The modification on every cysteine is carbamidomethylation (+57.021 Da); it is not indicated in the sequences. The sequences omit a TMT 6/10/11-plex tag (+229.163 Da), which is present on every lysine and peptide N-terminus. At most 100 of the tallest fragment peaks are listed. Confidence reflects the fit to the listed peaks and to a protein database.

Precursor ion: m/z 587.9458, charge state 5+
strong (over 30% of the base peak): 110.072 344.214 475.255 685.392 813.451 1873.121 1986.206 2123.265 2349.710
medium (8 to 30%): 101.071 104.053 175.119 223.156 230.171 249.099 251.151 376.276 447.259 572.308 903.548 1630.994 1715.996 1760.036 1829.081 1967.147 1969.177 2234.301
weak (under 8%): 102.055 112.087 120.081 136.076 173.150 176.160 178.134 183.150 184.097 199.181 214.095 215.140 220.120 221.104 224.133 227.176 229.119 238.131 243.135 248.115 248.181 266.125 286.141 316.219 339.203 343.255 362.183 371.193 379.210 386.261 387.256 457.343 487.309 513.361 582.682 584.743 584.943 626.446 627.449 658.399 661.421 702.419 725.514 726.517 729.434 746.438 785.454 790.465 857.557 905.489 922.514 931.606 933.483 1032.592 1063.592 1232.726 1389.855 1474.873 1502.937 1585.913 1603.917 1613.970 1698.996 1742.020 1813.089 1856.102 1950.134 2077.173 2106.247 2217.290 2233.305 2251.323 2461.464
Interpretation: NMPLQHLLEQIKELEKER
Confidence in the match: 99%
Monoisotopic mass: 2934.6933 Da | Bond coverage: 16 of 17 | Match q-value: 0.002 | Taxon: Homo sapiens | Measured neutral mass: 2934.693 Da | Residues whose order the peaks leave open: K16-E17
Fragment assignments:
- 101.07: Q immonium
- 102.06: E immonium
- 104.05: M immonium
- 110.07: H immonium
- 112.09: R-17 immonium
- 175.12: y1
- 199.18: int(LL-28)
- 215.14: int(LE-28)
- 223.16: int(HL-28)
- 227.18: int(LL)
- 230.17: intact tag
- 238.13: int(QH-28)
- 243.14: int(LE)
- 251.15: int(HL)
- 266.13: int(QH)
- 316.22: a1
- 339.20: int(PLQ)
- 344.21: b1
- 371.19: int(LEQ)
- 379.21: int(LQH)
- 447.26: a2
- 475.26: b2
- 487.31: int(KE)
- 572.31: b3
- 661.42: y3
- 685.39: b4
- 729.43: int(KELE)
- 785.45: a5
- 790.47: y4
- 813.45: b5
- 903.55: y5
- 933.48: b6-17
- 1032.59: y6
- 1063.59: b7
- 1389.86: y7
- 1502.94: y8
- 1613.97: y9-17
- 1630.99: y9
- 1742.02: y10-18
- 1760.04: y10
- 1856.10: y11-17
- 1873.12: y11
- 1969.18: y12-17
- 1986.21: y12
- 2106.25: y13-17
- 2123.27: y13
- 2233.31: y14-18
- 2234.30: y14-17
- 2251.32: y14
- 2461.46: y16

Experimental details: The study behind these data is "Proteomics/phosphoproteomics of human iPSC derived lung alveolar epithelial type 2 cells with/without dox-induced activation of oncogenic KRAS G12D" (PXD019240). Organism of origin: Homo sapiens. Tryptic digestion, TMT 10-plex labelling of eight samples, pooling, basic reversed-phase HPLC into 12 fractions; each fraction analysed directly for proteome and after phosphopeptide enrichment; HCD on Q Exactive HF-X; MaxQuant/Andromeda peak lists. Experimental condition: strain: iPSC line with NKX2-1 GFP and SFTPC tdTomato reporters; material: iPSC-derived alveolar epithelial type 2 cells; genotype: doxycycline-inducible KRAS G12D in AAVS1; extract: whole proteome; tmt mix: doxycycline vs vehicle. Digestion was done with trypsin. Instrument of acquisition: Q Exactive HF-X. Note that fragments of known charge are reported as if singly charged.